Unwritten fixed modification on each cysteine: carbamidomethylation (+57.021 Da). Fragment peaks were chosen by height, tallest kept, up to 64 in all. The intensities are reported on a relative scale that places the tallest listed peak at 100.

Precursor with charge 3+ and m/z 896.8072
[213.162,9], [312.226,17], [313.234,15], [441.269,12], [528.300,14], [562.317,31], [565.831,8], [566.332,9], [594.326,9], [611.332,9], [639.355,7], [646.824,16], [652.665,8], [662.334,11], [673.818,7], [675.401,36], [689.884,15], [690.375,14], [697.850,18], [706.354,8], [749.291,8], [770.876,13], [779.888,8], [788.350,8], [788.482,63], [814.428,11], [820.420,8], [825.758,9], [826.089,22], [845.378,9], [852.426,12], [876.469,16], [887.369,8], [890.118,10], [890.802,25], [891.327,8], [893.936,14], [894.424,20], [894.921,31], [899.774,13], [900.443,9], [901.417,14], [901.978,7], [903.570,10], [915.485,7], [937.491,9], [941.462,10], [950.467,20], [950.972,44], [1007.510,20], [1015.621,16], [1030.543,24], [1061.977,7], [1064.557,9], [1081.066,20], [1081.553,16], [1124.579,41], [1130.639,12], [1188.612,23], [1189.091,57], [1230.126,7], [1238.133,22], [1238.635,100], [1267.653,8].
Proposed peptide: VIVESTGEAHISSTFN(+0.98)NIIISLTNK (probable)
Calculated mass: 2687.4018 Da; Precursor error: -0.7 ppm; Cleavages seen: 15 of 24; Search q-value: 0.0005; Measured neutral mass: 2687.400 Da; Order taken from the database: V1-I2, G7-E8, H10-S13, S21-K25
What each peak is:
- 213.162: b2
- 312.226: b3
- 441.269: b4
- 528.300: b5
- 562.317: y5
- 565.831: y10²⁺
- 566.332: y10²⁺ M+1
- 611.332: b6-H2O
- 639.355: y11²⁺
- 646.824: b13-H2O²⁺
- 675.401: y6
- 689.884: y12²⁺
- 706.354: b14²⁺
- 770.876: b15-H2O²⁺
- 779.888: b15²⁺
- 788.482: y7
- 826.089: y23³⁺
- 890.802: precursor-H2O³⁺
- 894.424: b17²⁺
- 894.921: b17²⁺ M+1
- 901.978: y16²⁺
- 937.491: y17²⁺
- 950.972: b18²⁺
- 1007.510: b19²⁺
- 1015.621: y9
- 1030.543: y19²⁺
- 1081.066: y20²⁺
- 1124.579: y21²⁺
- 1130.639: y10
- 1189.091: y22²⁺
- 1230.126: y23-NH3²⁺
- 1238.635: y23²⁺

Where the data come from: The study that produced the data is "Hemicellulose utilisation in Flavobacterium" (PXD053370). Sample from Flavobacterium sp. F52. Sample details: strain: DSM2064 (UW101); material: whole cells; medium: minimal A medium with glucose. The peptides result from digestion with trypsin. The data come from Orbitrap Fusion.